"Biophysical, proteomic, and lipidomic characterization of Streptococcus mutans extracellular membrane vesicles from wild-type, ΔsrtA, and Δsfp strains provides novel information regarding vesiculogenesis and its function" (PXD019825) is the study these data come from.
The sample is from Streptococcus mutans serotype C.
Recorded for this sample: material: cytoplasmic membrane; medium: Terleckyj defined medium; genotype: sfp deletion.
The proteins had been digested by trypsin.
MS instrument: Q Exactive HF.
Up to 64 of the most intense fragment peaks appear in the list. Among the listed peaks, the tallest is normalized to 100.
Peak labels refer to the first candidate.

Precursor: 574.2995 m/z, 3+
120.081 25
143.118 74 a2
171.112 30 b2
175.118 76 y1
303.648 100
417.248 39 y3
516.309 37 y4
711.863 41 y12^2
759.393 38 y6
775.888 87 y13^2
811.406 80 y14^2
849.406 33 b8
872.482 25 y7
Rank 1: VAQVNTVDINEVLER with a sodium ion in place of a proton (+21.982 Da); the site is not settled
Estimated confidence: 0.90
Not ruled out: nothing close
Precursor neutral mass: 1719.877 Da